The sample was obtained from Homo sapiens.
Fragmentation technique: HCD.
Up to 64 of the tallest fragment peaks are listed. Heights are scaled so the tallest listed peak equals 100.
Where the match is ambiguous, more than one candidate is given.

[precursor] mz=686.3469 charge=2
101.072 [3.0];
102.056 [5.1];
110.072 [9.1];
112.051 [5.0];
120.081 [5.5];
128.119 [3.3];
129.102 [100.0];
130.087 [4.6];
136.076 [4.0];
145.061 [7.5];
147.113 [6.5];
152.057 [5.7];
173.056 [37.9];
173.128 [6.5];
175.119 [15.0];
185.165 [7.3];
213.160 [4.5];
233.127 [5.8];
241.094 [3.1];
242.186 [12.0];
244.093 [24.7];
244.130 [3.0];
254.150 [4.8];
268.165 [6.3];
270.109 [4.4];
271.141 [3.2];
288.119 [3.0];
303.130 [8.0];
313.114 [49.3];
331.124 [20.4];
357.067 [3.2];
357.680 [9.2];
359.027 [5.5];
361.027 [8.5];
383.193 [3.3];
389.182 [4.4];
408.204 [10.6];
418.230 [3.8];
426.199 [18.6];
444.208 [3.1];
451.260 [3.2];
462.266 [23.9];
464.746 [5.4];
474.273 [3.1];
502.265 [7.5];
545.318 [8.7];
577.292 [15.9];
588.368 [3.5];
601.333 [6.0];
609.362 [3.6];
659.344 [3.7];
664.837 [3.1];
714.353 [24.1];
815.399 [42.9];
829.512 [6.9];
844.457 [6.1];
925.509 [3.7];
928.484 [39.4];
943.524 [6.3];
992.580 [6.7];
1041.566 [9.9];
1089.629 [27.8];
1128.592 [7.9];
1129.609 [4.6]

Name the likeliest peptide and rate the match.
[Carbamyl]-EASILTHDSSIR
Conf.: very strong, 99%

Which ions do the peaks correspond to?
175.12 is y1 | 462.27 is y4 | 577.29 is y5 | 714.35 is y6 | 357.68 is y6(2+) | 815.40 is y7 | 408.20 is y7(2+) | 928.48 is y8 | 464.75 is y8(2+) | 1041.57 is y9 | 1128.59 is y10 | 173.06 is b1 | 244.09 is b2 | 331.12 is b3 | 444.21 is b4 | 313.11 is b3-H2O | 426.20 is b4-H2O | 145.06 is a1 | 303.13 is a3 | 102.06 is Imm-E | 110.07 is Imm-H

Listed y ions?
y1, y4, y5, y6, y7, y8, y9 and y10.

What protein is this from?
Fibrinogen gamma chain (FGG, P02679), residues 123 to 134.